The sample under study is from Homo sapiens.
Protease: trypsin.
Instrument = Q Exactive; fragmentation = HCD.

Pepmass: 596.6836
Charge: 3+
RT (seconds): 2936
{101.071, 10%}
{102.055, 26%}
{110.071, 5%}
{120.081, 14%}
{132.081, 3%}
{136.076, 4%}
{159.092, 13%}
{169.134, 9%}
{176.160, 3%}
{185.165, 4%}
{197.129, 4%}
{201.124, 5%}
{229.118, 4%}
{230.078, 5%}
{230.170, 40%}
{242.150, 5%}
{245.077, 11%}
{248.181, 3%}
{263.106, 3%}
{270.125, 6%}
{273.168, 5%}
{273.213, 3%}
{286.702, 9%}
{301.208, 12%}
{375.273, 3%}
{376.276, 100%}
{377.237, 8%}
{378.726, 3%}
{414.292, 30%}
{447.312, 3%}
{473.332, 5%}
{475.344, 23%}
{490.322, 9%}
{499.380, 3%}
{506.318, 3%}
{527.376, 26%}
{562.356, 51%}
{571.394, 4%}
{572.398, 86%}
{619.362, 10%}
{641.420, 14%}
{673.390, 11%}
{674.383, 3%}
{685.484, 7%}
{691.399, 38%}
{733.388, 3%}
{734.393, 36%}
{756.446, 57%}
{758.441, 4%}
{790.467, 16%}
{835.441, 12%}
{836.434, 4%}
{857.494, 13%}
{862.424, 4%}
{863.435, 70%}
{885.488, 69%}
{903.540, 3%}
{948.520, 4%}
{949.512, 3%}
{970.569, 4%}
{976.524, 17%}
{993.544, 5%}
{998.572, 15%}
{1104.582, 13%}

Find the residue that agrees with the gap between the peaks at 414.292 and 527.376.
Spacing 113.084 -> leucine or isoleucine (L/I), residue mass 113.084.

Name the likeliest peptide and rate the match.
[TMT6plex]-ALINDELVEWK[TMT6plex]
ID confidence: near certain
Close rivals: -

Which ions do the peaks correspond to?
imm E (102.06); imm W (159.09); VE-CO internal (201.12); VE internal (229.12); ND internal (230.08); intact tag (230.17); DE internal (245.08); y2-NH3++ (273.17); a1 (273.21); b1 (301.21); y1 (376.28); b2 (414.29); a3 (499.38); b3 (527.38); y2 (562.36); b4 (641.42); y3-H2O (673.39); y3 (691.40); b5 (756.45); y4 (790.47); a6 (857.49); b6 (885.49); b7 (998.57)

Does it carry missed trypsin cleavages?
Missed cleavages: none.